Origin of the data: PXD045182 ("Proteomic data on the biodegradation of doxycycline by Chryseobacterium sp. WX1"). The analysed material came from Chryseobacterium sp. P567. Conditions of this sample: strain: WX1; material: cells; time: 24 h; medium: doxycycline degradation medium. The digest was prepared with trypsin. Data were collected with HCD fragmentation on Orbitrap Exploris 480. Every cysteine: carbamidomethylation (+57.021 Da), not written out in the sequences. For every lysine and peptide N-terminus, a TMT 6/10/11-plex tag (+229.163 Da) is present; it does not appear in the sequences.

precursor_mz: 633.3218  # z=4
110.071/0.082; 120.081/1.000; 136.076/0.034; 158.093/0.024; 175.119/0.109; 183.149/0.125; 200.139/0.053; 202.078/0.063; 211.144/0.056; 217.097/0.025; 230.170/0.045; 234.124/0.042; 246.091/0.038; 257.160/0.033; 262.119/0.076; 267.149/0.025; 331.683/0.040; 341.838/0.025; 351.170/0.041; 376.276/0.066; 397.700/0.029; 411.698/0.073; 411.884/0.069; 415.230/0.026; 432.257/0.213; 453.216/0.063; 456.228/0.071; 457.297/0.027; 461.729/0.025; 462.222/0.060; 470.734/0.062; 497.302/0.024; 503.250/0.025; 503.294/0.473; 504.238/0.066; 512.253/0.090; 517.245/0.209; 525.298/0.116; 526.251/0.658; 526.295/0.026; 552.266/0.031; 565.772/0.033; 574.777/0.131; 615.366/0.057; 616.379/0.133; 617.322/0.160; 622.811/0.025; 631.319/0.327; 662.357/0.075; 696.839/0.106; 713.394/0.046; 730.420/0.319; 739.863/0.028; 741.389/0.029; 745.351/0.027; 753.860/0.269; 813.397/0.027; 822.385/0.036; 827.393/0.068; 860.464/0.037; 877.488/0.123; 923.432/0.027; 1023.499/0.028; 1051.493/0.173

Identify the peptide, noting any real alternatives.
TGHHCTQPIMNFFNIAGTVR
P(correct): 0.99

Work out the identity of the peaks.
immonium H: 110.071
immonium F: 120.081
y1-NH3: 158.093
y1: 175.119
PI-CO internal: 183.149
PI internal: 211.144
cleaved tag: 230.170
NF-CO internal: 234.124
MN internal: 246.091
y2-NH3: 257.160
NF internal: 262.119
b4++: 331.683
b7+++: 351.170
b5++: 411.698
y4-NH3: 415.230
y4: 432.257
b6-H2O++: 453.216
PIMN internal: 456.228
b6++: 462.222
a3: 497.302
y5: 503.294
b7-H2O++: 517.245
b3: 525.298
b7++: 526.251
b8-H2O++: 565.772
b8++: 574.777
y6: 616.379
b9-NH3++: 622.811
b9++: 631.319
b4: 662.357
b10++: 696.839
y7-NH3: 713.394
y7: 730.420
b11-NH3++: 745.351
b11++: 753.860
b5: 822.385
b12++: 827.393
y8-NH3: 860.464
y8: 877.488
b6: 923.432
a7: 1023.499
b7: 1051.493

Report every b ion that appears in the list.
b3, b4, b5, b6, b7, b8, b9, b10, b11 and b12.

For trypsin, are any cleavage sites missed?
None were missed.